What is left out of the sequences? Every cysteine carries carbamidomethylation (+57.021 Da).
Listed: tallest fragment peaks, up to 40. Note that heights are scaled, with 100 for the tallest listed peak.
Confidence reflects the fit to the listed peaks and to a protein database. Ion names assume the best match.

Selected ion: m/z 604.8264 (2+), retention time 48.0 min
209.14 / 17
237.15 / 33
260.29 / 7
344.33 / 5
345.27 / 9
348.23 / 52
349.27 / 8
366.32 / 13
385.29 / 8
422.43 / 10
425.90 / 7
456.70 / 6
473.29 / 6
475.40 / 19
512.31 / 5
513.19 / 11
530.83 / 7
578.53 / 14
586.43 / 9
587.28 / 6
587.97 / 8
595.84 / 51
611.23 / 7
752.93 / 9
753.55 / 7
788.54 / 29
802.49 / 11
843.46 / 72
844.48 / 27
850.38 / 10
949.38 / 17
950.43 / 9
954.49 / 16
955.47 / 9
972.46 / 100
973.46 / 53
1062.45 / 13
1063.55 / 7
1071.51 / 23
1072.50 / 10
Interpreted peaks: 209.14 is a2, 237.15 is b2, 260.29 is y2, 348.23 is b3-H2O, 366.32 is b3, 422.43 is y7(2+), 425.90 is b7(2+), 473.29 is y4, 475.40 is b8(2+), 586.43 is y5, 595.84 is p-H2O(2+), 843.46 is y7, 844.48 is y7 M+1, 850.38 is b7, 949.38 is b8, 950.43 is b8 M+1, 954.49 is y8-H2O, 955.47 is y8-H2O M+1, 972.46 is y8, 973.46 is y8 M+1, 1062.45 is b9, 1063.55 is b9 M+1, 1071.51 is y9, 1072.50 is y9 M+1
Likeliest peptide: HVEPCLNVIK
ID confidence: 0.99
PTMs: only the fixed ones
Chemical formula: C53H89N15O15S
Theoretical neutral mass: 1207.6383 Da
Matched intensity: 80%
Cleavages seen: 8 of 9
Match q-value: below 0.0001
Residues the ladder does not order: P4-C5

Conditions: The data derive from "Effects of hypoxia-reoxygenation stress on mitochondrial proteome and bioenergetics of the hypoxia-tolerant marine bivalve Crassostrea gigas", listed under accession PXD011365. Derived from Magallana gigas. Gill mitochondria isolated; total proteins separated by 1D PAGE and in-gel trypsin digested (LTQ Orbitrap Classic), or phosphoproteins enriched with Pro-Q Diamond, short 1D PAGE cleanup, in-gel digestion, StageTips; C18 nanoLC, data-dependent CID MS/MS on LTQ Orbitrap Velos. The digesting enzyme was trypsin. Peptide fragmentation: CID. Fragment masses are of low resolution, good to about 0.5 m/z.